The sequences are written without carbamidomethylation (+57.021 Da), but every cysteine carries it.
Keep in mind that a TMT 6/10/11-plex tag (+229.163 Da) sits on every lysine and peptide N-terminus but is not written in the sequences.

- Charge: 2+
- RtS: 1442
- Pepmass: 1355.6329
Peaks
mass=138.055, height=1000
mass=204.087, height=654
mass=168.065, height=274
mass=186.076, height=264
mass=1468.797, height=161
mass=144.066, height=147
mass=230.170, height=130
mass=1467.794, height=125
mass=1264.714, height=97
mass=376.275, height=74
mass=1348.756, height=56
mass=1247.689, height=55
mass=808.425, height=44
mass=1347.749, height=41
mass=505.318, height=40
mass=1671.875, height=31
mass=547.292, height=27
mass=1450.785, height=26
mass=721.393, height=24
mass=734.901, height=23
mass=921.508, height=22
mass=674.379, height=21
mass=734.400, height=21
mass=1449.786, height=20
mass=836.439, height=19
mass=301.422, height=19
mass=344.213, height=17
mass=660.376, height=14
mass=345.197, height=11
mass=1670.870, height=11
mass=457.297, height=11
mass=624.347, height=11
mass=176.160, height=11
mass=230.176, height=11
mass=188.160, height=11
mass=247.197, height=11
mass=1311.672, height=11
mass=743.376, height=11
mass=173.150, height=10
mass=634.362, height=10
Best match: NISSEEK, glycosylated (about 1445 Da of glycan, composition uncertain), taking the precursor as the M+1 isotope peak - 0.90
Observed mass: 2709.251 Da
Ions assigned: 138.055 HexNAc fragment; 144.066 HexNAc fragment; 168.065 HexNAc-2H2O; 186.076 HexNAc-H2O; 204.087 HexNAc; 230.170 cleaved tag; 344.213 b1; 376.275 y1; 457.297 b2; 505.318 y2; 634.362 y3; 721.393 y4; 734.400 Y1++; 734.901 Y1++ iso1; 743.376 b5-NH3; 808.425 y5; 921.508 y6; 1264.714 Y0; 1467.794 Y1; 1468.797 Y1 iso1; 1670.870 Y2

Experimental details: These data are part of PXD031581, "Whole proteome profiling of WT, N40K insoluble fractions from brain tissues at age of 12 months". The sample is from Mus musculus. Sample conditions: run type: fraction series; material: hippocampus; time: 12 months of age; extract: RIPA-insoluble fraction (8 M urea, 2% SDS); tmt mix: wild type and N40K transgenic; fraction: 28. Peptides were produced with trypsin as the protease. Instrument: Q Exactive HF, HCD.